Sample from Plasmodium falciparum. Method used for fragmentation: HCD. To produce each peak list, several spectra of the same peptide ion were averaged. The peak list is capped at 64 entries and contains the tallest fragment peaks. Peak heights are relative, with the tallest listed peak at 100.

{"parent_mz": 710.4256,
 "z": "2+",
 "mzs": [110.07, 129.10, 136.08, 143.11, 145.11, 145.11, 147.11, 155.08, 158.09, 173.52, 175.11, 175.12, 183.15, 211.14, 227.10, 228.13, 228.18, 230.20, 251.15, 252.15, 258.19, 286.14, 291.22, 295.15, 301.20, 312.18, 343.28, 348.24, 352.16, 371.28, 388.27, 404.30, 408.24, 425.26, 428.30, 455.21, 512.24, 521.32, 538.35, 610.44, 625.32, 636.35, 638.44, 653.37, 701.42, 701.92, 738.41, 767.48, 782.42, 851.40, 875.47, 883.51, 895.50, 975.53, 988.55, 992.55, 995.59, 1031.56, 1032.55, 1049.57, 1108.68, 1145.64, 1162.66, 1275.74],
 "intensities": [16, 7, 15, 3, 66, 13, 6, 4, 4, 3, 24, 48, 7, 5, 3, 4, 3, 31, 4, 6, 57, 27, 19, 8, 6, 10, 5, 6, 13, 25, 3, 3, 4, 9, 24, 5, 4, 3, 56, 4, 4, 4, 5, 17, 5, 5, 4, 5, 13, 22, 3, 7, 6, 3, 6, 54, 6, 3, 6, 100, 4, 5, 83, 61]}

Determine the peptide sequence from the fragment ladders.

Precursor: m/z 710.4256; charge: 2+; neutral mass: 1418.837 Da.

In the y series, reading runs from the C-terminus and begins at water plus a proton (19.018):
y1 175.12: +156.10 = R
y2 312.18: +137.06 = H
y3 425.26: +113.08 = L/I
y4 538.35: +113.09 = L/I
y5 653.37: +115.02 = D
y6 782.42: +129.05 = E
y7 895.50: +113.08 = L/I
y8 992.55: +97.05 = P
y9 1049.57: +57.02 = G
y10 1162.66: +113.09 = L/I
Subtracting the last y ion from MH+: 257.18 = L/I with the terminal +144.10

Stepping through the b ions from the N-terminus, beginning from a proton (1.007):
b1 258.19: +257.18 = L/I with the terminal +144.10
b2 371.28: +113.09 = L/I
b3 428.30: +57.02 = G
b5 638.44: +210.14 = a gap (could be L/I + P, in either order)
b6 767.48: +129.04 = E
b8 995.59: +228.11 = a gap (could be D + L/I, or E + V, or M + P, in either order)
b9 1108.68: +113.09 = L/I
From the last b ion up to MH+ less water: 293.15 = a gap (could be H + R, in either order)

The matched peptide is [iTRAQ4plex]-LLGPIEDILHR, calculated mass 1418.837 Da. These steps cannot tell L from I.

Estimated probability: 0.99
Interpreted peaks: 175.12 -> y1, 312.18 -> y2, 425.26 -> y3, 538.35 -> y4, 653.37 -> y5, 782.42 -> y6, 895.50 -> y7, 992.55 -> y8, 1049.57 -> y9, 1162.66 -> y10, 258.19 -> b1, 371.28 -> b2, 428.30 -> b3, 638.44 -> b5, 767.48 -> b6, 995.59 -> b8, 1108.68 -> b9, 158.09 -> y1-NH3, 295.15 -> y2-NH3, 408.24 -> y3-NH3, 521.32 -> y4-NH3, 636.35 -> y5-NH3, 975.53 -> y8-NH3, 1031.56 -> y9-H2O, 1032.55 -> y9-NH3, 1145.64 -> y10-NH3, 230.20 -> a1, 343.28 -> a2, 610.44 -> a5, 701.42 -> parent-H2O 2+, 701.92 -> parent-NH3 2+, 155.08 -> int. GP, 183.15 -> int. PI-CO, 211.14 -> int. PI, 251.15 -> int. LH, 455.21 -> int. PIED, 110.07 -> H immonium, 145.11 -> whole tag